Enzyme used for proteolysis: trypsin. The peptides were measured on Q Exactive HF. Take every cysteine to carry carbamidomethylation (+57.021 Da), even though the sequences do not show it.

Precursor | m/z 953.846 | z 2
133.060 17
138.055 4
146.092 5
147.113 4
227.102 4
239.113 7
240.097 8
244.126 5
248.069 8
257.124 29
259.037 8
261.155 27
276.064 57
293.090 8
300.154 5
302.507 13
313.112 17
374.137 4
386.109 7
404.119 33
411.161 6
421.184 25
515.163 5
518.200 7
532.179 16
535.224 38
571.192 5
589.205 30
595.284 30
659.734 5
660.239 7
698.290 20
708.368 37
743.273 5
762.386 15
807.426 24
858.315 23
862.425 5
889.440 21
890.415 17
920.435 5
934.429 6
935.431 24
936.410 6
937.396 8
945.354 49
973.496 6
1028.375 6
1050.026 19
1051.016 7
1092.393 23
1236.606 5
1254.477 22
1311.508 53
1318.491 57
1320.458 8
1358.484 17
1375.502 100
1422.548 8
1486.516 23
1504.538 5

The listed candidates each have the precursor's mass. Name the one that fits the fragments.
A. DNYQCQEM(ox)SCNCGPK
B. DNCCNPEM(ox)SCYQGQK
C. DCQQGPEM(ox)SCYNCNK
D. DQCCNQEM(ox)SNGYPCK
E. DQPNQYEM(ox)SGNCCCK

Candidate C.

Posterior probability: 99%
Assignments: y1 = 147.113; PE internal = 227.102; y2-NH3 = 244.126; a2 = 248.069; QQ internal = 257.124; y2 = 261.155; b2 = 276.064; PEM(ox) internal = 374.137; b3-H2O = 386.109; b3 = 404.119; y3 = 421.184; b4-NH3 = 515.163; y4-NH3 = 518.200; b4 = 532.179; y4 = 535.224; b5-H2O = 571.192; b5 = 589.205; y10++ = 659.734; y10++ M+1 = 660.239; y5 = 698.290; y12-H2O++ = 743.273; y6 = 858.315; y7 = 945.354; y8 = 1092.393; y10-CH4SO = 1254.477; y11-CH4SO = 1311.508; y10 = 1318.491; y11-NH3 = 1358.484; y11 = 1375.502; b12 = 1486.516